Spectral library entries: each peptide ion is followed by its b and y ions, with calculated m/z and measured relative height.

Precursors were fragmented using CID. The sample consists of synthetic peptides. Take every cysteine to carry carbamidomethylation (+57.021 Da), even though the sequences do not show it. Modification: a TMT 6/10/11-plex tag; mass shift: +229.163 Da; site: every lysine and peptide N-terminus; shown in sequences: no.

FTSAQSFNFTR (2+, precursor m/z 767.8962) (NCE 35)
1158.554 , 1000 "y(10)"
1057.506 , 450 "y(9)"
377.239 , 400 "b(1)"
970.474 , 360 "y(8)"
851.446 , 340 "b(6)"
1112.557 , 330 "b(8)"
636.355 , 320 "b(4)"
565.318 , 300 "b(3)"
998.514 , 270 "b(7)"
478.286 , 250 "b(2)"
1360.673 , 240 "b(10)"
1259.626 , 220 "b(9)"
899.437 , 190 "y(7)"
537.278 , 180 "y(4)"
684.346 , 170 "y(5)"
423.235 , 90 "y(3)"
450.222 , 70 "y(7)++"
485.741 , 40 "y(8)++"
529.257 , 40 "y(9)++"
276.167 , 30 "y(2)"
771.378 , 20 "y(6)"

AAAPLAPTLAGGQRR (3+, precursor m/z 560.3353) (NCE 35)
724.456 , 1000 "b(6)"
752.943 , 650 "b(14)++"
443.282 , 530 "b(3)"
653.418 , 480 "b(5)"
689.899 , 470 "y(14)++"
478.275 , 450 "y(9)++"
618.862 , 300 "y(12)++"
513.794 , 250 "y(10)++"
654.381 , 170 "y(13)++"
372.244 , 120 "b(2)"
644.359 , 110 "y(6)"
955.543 , 110 "y(9)"
573.322 , 100 "y(5)"
230.143 , 90 "y(3)++"
301.207 , 90 "b(1)"
175.119 , 80 "y(1)"
922.556 , 80 "b(8)"
540.334 , 70 "b(4)"
379.225 , 60 "y(7)++"
322.683 , 50 "y(6)++"
516.300 , 40 "y(4)"
757.443 , 40 "y(7)"
858.490 , 40 "y(8)"
429.749 , 30 "y(8)++"
258.654 , 20 "y(4)++"
287.164 , 20 "y(5)++"
1035.640 , 20 "b(9)"

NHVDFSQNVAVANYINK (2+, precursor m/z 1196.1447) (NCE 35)
951.546 , 1000 "y(6)"
695.367 , 890 "b(4)"
1121.652 , 750 "y(8)"
1696.922 , 650 "y(13)"
1440.743 , 540 "b(11)"
1341.675 , 460 "b(10)"
1050.615 , 450 "y(7)"
1549.854 , 370 "y(12)"
1270.638 , 350 "b(9)"
490.319 , 320 "y(2)"
880.509 , 320 "y(5)"
580.340 , 250 "b(3)"
481.272 , 220 "b(2)"
842.436 , 220 "b(5)"
1511.780 , 220 "b(12)"
766.466 , 210 "y(4)"
1334.763 , 210 "y(10)"
1811.949 , 210 "y(14)"
1171.569 , 200 "b(8)"
376.276 , 190 "y(1)"
1008.510 , 180 "b(16)++"
1220.720 , 180 "y(9)"
1057.526 , 160 "b(7)"
1625.823 , 150 "b(13)"
1462.822 , 130 "y(11)"
344.213 , 120 "b(1)"
1024.542 , 110 "y(16)++"
603.403 , 100 "y(3)"
635.823 , 100 "b(9)++"
929.468 , 100 "b(6)"
1901.971 , 100 "b(15)"
1788.887 , 90 "b(14)"
1911.017 , 50 "y(15)"
671.341 , 40 "b(10)++"
720.875 , 40 "b(11)++"
848.965 , 40 "y(13)++"
894.947 , 30 "b(14)++"
667.885 , 20 "y(10)++"
756.394 , 20 "b(12)++"
906.478 , 20 "y(14)++"
586.288 , 10 "b(8)++"

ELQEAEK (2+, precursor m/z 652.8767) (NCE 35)
576.355 , 1000 "y(3)"
729.398 , 870 "b(4)"
376.276 , 850 "y(1)"
359.213 , 800 "b(1)"
946.541 , 760 "y(6)"
472.297 , 670 "b(2)"
600.355 , 670 "b(3)"
929.478 , 630 "b(6)"
705.398 , 570 "y(4)"
833.457 , 540 "y(5)"
505.318 , 360 "y(2)"
800.435 , 330 "b(5)"
473.774 , 230 "y(6)++"

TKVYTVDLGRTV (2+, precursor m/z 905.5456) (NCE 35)
1265.751 , 1000 "b(7)"
545.341 , 967 "y(5)"
796.482 , 278 "b(10)++"
787.544 , 200 "b(3)"
847.006 , 144 "b(11)++"
633.379 , 133 "b(7)++"
689.921 , 122 "b(8)++"
660.367 , 111 "y(6)"
688.476 , 89 "b(2)"
759.436 , 78 "y(7)"
740.440 , 67 "y(11)++"
860.484 , 67 "y(8)"
1023.547 , 67 "y(9)"
950.608 , 56 "b(4)"
1150.724 , 56 "b(6)"
718.432 , 44 "b(9)++"
331.218 , 33 "b(1)"
430.745 , 33 "y(8)++"
432.257 , 33 "y(4)"
575.865 , 33 "b(6)++"
1051.655 , 33 "b(5)"
1122.615 , 33 "y(10)"
512.277 , 22 "y(9)++"
561.811 , 22 "y(10)++"
1435.856 , 22 "b(9)"
330.687 , 11 "y(6)++"
375.235 , 11 "y(3)"
1378.835 , 11 "b(8)"

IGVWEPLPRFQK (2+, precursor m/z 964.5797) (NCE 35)
814.466 , 1000 "b(5)"
499.344 , 430 "b(3)"
685.423 , 370 "b(4)"
904.557 , 350 "y(5)"
557.850 , 280 "y(7)++"
400.276 , 270 "b(2)"
793.456 , 190 "y(11)++"
343.254 , 140 "b(1)"
776.945 , 130 "b(11)++"
376.276 , 80 "y(1)"
651.403 , 80 "y(3)"
911.519 , 70 "b(6)"
715.411 , 60 "y(9)++"
504.334 , 50 "y(2)"
639.382 , 40 "b(9)++"
764.945 , 40 "y(10)++"
622.372 , 20 "y(8)++"
712.916 , 20 "b(10)++"
807.504 , 20 "y(4)"

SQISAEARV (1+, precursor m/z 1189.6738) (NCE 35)
845.457 , 1000 "b(6)"
1072.595 , 650 "b(8)"
916.494 , 370 "b(7)"
716.414 , 230 "b(5)"
558.345 , 200 "b(3)"
645.377 , 200 "b(4)"
345.224 , 90 "y(3)"
445.261 , 90 "b(2)"
873.479 , 80 "y(8)"
745.420 , 70 "y(7)"
632.336 , 60 "y(6)"
545.304 , 30 "y(5)"